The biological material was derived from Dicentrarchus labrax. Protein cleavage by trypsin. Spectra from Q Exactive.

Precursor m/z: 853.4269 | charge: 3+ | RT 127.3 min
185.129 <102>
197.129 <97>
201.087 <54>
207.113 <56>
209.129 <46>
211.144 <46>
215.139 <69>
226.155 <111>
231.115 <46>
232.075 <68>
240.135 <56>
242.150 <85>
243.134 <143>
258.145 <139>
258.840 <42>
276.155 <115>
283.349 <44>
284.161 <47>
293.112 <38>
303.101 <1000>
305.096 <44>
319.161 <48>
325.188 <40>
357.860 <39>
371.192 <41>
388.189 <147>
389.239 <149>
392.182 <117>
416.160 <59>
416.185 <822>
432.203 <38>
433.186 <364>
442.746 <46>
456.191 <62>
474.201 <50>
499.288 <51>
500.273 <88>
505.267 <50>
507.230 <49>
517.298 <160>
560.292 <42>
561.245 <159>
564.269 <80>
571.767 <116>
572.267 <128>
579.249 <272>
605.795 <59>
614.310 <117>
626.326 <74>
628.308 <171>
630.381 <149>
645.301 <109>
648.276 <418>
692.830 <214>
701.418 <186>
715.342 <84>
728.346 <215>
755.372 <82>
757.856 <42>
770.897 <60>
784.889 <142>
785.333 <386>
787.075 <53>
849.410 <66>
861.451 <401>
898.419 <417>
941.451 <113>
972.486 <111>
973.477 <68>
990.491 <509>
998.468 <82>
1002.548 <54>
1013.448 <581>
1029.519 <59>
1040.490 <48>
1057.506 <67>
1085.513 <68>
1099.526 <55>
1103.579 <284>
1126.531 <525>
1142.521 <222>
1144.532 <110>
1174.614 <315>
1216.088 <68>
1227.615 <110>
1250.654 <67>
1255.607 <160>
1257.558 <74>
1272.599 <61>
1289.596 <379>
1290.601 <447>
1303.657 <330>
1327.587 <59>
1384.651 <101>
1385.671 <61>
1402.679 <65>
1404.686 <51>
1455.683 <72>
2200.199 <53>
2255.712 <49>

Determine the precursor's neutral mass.
The calculation (m/z − 1.00728) × 3 returns 2557.259 Da.

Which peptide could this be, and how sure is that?
KPERDEWGSGIEALEC(cam)ALQLEK
Estimated confidence: 0.99

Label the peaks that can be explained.
b2-NH3: 209.129
b2: 226.155
y2-H2O: 258.145
y2: 276.155
int. QLE: 371.192
y3: 389.239
int. ALEC(cam): 474.201
y4-H2O: 499.288
y4-NH3: 500.273
y4: 517.298
b10²⁺: 571.767
b10²⁺ isotope: 572.267
b5: 626.326
b11²⁺: 628.308
y5: 630.381
b12²⁺: 692.830
y6: 701.418
b13²⁺: 728.346
b6: 755.372
b14²⁺: 784.889
b15²⁺: 849.410
y7: 861.451
b7: 941.451
y8-H2O: 972.486
y8: 990.491
b8: 998.468
y9: 1103.579
b10: 1142.521
y10: 1174.614
a11: 1227.615
b11: 1255.607
y11: 1303.657
b12: 1384.651
b13: 1455.683

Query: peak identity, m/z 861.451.
m/z 861.451 is identified as y7, representing the last 7 residues (CALQLEK), charge 1+.

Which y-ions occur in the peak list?
y2, y3, y4, y5, y6, y7, y8, y9, y10 and y11.

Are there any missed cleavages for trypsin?
1, located after R4.

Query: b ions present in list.
b2, b5, b6, b7, b8, b10, b11, b12, b13, b14 and b15.